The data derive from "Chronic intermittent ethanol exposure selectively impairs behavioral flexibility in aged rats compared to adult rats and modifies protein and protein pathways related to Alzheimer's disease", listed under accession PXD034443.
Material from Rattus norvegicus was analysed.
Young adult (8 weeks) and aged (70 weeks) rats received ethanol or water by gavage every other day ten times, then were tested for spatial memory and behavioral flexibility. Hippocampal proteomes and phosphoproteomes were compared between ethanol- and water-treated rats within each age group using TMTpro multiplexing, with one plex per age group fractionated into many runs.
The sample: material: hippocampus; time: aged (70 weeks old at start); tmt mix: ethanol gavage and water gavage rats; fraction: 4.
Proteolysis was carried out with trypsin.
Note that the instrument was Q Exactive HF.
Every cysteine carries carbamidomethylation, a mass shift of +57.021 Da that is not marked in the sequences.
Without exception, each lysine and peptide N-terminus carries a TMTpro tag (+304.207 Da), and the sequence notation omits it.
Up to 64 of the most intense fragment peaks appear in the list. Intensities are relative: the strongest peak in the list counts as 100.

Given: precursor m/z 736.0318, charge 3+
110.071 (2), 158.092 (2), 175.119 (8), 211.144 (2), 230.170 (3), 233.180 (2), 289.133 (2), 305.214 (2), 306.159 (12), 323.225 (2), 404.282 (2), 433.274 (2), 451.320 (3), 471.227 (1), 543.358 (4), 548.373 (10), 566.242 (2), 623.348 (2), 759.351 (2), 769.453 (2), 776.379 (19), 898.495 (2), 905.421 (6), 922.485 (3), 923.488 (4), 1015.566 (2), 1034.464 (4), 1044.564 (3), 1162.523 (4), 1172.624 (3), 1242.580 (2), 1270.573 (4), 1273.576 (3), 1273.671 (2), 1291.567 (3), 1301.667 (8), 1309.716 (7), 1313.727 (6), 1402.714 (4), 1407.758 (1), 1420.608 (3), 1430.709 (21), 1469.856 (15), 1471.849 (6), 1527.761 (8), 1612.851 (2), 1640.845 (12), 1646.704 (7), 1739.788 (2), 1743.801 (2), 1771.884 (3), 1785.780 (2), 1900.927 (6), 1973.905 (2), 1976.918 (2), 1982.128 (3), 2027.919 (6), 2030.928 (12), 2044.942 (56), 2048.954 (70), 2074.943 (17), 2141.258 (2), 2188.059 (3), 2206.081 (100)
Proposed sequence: VRPEEEQEEPLMEMR
Match probability: 0.99
Modifications: only the fixed ones | Formula: C86[13C]7H153N23[15N]2O32S2 | Theoretical neutral mass: 2205.0730 Da | Precursor error: +0.2 ppm | Bonds covered: 13 of 14 | Residues the ladder does not order: P3-E4
Identified fragments: y1-NH3 (158.092); y1 (175.119); y2-NH3 (289.133); intact tag (305.214); y2 (306.159); b1 (404.282); int. EPLM (471.227); b2-NH3 (543.358); y4 (566.242); y6-NH3 (759.351); b4-NH3 (769.453); y6 (776.379); b5-NH3 (898.495); y7 (905.421); y8 (1034.464); b6 (1044.564); y9 (1162.523); b7 (1172.624); a8 (1273.671); y10 (1291.567); b8 (1301.667); a9 (1402.714); y11 (1420.608); b9 (1430.709); b10 (1527.761); a11 (1612.851); b11 (1640.845); y13 (1646.704); b12 (1771.884); y14-NH3 (1785.780); b13 (1900.927); precursor (2206.081)